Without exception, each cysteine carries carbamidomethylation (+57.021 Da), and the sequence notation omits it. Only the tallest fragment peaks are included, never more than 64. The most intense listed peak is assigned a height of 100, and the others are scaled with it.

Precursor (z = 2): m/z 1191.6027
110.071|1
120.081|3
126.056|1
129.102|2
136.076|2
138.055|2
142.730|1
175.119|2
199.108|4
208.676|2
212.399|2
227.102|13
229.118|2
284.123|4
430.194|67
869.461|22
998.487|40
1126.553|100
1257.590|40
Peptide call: TAAHDLFLEGAMIEVLQIPEGQ
How sure: 60%
Not ruled out: something unlisted (confidence 40%)
Precursor neutral mass: 2381.191 Da
Labelled peaks: 1126.55: b11, 430.19: y4, 998.49: b9, 1257.59: b12, 869.46: b8, 227.10: int(PE), 199.11: int(PE-CO), 284.12: int(PEG), 120.08: imm. F, 229.12: int(DL), 110.07: imm. H

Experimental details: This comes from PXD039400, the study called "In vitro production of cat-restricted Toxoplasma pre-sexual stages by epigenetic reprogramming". Organisms in this study: Homo sapiens and Toxoplasma gondii RH. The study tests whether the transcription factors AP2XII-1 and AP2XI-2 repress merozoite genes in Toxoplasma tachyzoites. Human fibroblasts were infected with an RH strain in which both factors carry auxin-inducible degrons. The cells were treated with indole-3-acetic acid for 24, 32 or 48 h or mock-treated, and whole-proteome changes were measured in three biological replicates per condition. The sample: strain: RH AP2XII-1 mAID / AP2XI-2 mAID; material: infected human foreskin fibroblast cells; genotype: AP2XII-1 and AP2XI-2 conditional double knockdown (auxin-inducible degron); treatment: indole-3-acetic acid (AP2 depletion); time: 48 h; medium: DMEM with 10% fetal bovine serum. The peptides come from proteins digested with trypsin. The peptides were measured on Q Exactive HF.